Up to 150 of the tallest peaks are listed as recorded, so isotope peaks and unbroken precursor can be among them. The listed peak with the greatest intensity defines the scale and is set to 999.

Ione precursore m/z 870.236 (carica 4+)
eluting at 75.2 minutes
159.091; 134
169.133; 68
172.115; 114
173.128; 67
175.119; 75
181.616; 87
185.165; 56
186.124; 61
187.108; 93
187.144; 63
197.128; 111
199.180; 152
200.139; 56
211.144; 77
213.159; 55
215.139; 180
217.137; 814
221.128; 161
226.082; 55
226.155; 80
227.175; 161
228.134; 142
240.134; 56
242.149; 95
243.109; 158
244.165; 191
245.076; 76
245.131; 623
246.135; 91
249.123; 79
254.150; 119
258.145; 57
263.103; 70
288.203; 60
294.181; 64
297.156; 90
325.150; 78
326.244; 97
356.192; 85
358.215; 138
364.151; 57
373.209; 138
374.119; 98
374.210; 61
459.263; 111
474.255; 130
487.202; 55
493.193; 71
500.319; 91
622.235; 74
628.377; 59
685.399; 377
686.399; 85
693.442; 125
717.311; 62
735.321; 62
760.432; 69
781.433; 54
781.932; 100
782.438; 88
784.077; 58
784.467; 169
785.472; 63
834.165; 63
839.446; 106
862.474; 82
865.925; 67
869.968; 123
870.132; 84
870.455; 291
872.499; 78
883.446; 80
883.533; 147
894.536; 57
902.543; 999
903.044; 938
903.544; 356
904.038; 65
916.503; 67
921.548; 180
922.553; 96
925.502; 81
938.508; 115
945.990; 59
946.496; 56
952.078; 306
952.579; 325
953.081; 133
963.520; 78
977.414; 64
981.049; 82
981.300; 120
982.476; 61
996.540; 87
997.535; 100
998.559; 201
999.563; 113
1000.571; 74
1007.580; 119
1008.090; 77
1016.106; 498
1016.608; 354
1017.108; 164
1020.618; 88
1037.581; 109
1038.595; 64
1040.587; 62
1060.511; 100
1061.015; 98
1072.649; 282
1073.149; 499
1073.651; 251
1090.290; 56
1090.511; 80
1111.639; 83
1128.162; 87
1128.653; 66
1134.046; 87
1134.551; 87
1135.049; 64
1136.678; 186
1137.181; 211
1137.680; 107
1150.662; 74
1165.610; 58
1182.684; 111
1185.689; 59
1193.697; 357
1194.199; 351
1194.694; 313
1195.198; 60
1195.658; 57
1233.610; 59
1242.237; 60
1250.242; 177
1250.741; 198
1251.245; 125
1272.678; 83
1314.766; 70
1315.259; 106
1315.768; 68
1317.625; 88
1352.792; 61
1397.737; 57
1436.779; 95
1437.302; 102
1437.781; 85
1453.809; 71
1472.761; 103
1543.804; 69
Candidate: MLITFDEELNQLQVPVRVGIAIDVVGQAGKPK (prob. 99%)
Calculated monoisotopic mass: 3476.9065 Da | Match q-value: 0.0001 | Protein match: 26S proteasome non-ATPase regulatory subunit 2 (Rpn1, Q9VW54) | Residues: 840-871 | Measured neutral mass: 3476.915 Da | Residues whose order the peaks leave open: M1-L2, F5-E7, P15-V18, G19-I20, A28-K30, P31-K32
Explained peaks:
m/z 902.54: y18 2+
m/z 903.04: y18 2+ isotope
m/z 217.14: a2
m/z 245.13: b2
m/z 1073.15: y21 2+ isotope
m/z 1016.11: y20 2+
m/z 685.40: y7
m/z 1193.70: y23 2+
m/z 903.54: y18 2+ 2nd isotope
m/z 1016.61: y20 2+ isotope
m/z 1194.20: y23 2+ isotope
m/z 952.58: y19 2+ isotope
m/z 1194.69: y23 2+ 2nd isotope
m/z 952.08: y19 2+
m/z 1072.65: y21 2+
m/z 1073.65: y21 2+ 2nd isotope
m/z 1137.18: y22 2+ isotope
m/z 998.56: y10
m/z 1250.74: y24 2+ isotope
m/z 244.17: y2
m/z 1136.68: y22 2+
m/z 215.14: IT internal
m/z 1250.24: y24 2+
m/z 784.47: y8
m/z 1017.11: y20 2+ 2nd isotope
m/z 221.13: TF-CO internal
m/z 227.18: LI internal
m/z 243.11: NQ internal
m/z 199.18: LI-CO internal
m/z 883.53: y9
m/z 228.13: LN internal
m/z 358.22: b3
m/z 953.08: y19 2+ 2nd isotope
m/z 1251.25: y24 2+ 2nd isotope
m/z 999.56: y10 isotope
m/z 197.13: VP internal
m/z 459.26: b4
m/z 1182.68: y12
m/z 1137.68: y22 2+ 2nd isotope
m/z 1315.26: y25 2+ isotope
m/z 374.12: DEE internal
m/z 242.15: y5-NH3 2+
m/z 246.14: b2 isotope
m/z 500.32: y5
m/z 1128.16: y22-NH3 2+
m/z 356.19: LNQ internal
m/z 686.40: y7 isotope
m/z 1111.64: y11
m/z 226.16: y2-H2O
m/z 249.12: TF internal
m/z 245.08: DE internal
m/z 1000.57: y10 2nd isotope
m/z 493.19: TFDE internal
m/z 263.10: FD internal
m/z 1314.77: y25 2+
m/z 169.13: VP-CO internal
m/z 1315.77: y25 2+ 2nd isotope
m/z 785.47: y8 isotope
m/z 187.14: IT-CO internal
m/z 1352.79: y14
m/z 186.12: GK internal
m/z 1195.20: y23 2+ 3rd isotope
m/z 628.38: y6
m/z 364.15: TFD internal
m/z 200.14: LN-CO internal
m/z 487.20: DEEL internal

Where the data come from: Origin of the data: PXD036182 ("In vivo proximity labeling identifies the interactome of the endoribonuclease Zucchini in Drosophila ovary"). The sample material stems from Drosophila melanogaster. Conditions of this sample: material: ovary; genotype: transgenic Zucchini-TurboID; treatment: bait: Zucchini-TurboID; extract: streptavidin-enriched biotinylated peptides. Enzyme: trypsin. Mass spectrometer Orbitrap Eclipse, fragmentation HCD.